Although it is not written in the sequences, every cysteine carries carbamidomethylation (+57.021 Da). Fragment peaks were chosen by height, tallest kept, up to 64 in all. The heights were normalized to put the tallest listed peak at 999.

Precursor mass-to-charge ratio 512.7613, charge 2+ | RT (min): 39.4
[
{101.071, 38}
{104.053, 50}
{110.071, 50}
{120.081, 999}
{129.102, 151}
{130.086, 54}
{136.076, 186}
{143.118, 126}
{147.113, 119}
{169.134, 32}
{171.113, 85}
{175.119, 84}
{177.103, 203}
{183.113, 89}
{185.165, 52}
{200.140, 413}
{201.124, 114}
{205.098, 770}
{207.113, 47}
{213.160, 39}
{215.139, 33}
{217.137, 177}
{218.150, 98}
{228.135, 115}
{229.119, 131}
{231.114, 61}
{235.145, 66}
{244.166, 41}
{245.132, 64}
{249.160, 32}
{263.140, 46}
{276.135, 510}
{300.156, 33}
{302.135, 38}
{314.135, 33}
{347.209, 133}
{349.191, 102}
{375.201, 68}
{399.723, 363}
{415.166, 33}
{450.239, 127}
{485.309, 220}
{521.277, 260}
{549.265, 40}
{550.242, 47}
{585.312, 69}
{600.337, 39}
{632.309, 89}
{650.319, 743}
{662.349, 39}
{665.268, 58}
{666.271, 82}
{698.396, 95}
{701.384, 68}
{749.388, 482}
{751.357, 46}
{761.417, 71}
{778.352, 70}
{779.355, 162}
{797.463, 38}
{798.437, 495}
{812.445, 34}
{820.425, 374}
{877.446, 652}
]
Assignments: y1 147.11 | y2 218.15 | y3 349.19 | y4 450.24 | y5 521.28 | y6 650.32 | y7 749.39 | y8 820.43 | y9 877.45 | b2 205.10 | b3 276.14 | b4 375.20 | y1-H2O 129.10 | y1-NH3 130.09 | y2-H2O 200.14 | y2-NH3 201.12 | y6-H2O 632.31 | a2 177.10 | a4 347.21 | int(AV-CO) 143.12 | int(AV) 171.11 | int(GAV) 228.14 | int(VE) 229.12 | int(AVE) 300.16 | int(EAT) 302.14 | Imm-M 104.05 | Imm-F 120.08
Proposed sequence: FGAVEATMAK
Match confidence: 99%
PTMs: none
Share of listed intensity explained: 69%
Bond coverage: 9 of 9
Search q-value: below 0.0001
Organism: Cricetulus griseus
Neutral mass: 1023.508 Da
Residues the ladder does not order: none

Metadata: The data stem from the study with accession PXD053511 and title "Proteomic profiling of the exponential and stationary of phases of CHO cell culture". The sample was taken from Cricetulus griseus. Recorded for this sample: strain: CHO-K1GS (non-antibody producing); material: cell pellet; medium: CD FortiCHO with 4 mM L-glutamine; treatment: cycloheximide before harvest; dose: 100 µg/ml for 5 min; time: 96 h (exponential phase). Proteolysis: trypsin. The instrument was Orbitrap Eclipse, and the fragmentation method was HCD.